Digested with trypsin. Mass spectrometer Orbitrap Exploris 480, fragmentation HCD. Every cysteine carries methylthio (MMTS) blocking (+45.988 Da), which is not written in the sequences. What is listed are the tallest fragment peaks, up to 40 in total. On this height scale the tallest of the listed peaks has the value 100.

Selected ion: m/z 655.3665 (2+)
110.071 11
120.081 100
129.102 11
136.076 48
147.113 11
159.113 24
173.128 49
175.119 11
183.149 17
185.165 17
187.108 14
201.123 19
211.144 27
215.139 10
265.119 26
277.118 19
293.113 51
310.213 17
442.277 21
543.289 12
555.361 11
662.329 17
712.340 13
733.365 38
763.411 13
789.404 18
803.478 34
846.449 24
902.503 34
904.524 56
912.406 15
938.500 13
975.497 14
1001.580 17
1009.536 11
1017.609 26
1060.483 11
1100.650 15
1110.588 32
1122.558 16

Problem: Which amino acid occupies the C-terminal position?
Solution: R, that is, arginine.

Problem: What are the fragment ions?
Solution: 175.119 y1; 442.277 y4; 555.361 y5; 803.478 y7; 904.524 y8; 1017.609 y9; 293.113 b2; 265.119 a2; 183.149 int(LP-CO); 211.144 int(LP); 215.139 int(IT); 120.081 imm(F); 136.076 imm(Y)

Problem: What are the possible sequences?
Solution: {"YEITFTLPAVR": "99%"}
Probably co-isolated: SVFEIAMELNR, 2+, precursor 654.84. Ions: 187.108 b2; 662.329 y5; 733.365 y6; 846.449 y7; 975.497 y8; 1122.558 y9